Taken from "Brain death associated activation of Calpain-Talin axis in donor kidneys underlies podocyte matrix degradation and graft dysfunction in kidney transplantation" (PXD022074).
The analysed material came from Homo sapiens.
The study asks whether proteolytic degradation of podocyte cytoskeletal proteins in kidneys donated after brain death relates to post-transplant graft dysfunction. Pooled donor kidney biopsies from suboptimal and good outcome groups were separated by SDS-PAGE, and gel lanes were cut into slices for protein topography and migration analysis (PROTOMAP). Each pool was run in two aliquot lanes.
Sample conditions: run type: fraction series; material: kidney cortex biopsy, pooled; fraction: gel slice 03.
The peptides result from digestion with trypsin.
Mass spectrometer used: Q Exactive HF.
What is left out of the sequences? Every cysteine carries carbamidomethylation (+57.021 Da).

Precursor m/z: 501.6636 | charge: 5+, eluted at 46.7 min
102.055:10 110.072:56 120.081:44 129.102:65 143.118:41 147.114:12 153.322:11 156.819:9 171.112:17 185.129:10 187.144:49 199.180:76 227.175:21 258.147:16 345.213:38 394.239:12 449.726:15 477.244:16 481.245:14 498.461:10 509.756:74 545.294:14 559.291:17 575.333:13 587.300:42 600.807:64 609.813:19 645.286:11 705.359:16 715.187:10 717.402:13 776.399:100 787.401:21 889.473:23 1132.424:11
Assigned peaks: y1 +K (147.114) | y4 +HKY (575.333) | y6 +PD (787.401) | y10++ (587.300) | b2 +AV (171.112) | b7 (717.402) | b9++ +ED (481.245) | b10++ +G (509.756) | b11++ +V (559.291) | b12++ +T (609.813) | y1-H2O (129.102) | y7-H2O++ (449.726) | b12-H2O++ (600.807) | a2 (143.118) | int(GVT) (258.147) | immonium E (102.055) | immonium H (110.072)
Peptide candidates:
1. AVRVPGHEDGVTISGLEPDHKYK (prob. 90%)
Modifications: none; Precursor mass error: -0.1 ppm; Intensity explained: 51%; Source protein: Tenascin-X (TNXB, P22105); Organism: Homo sapiens; Measured neutral mass: 2503.282 Da; Residues the ladder does not order: A1-V2, R3-H7, E8-D9, S14-E17, P18-D19, H20-Y22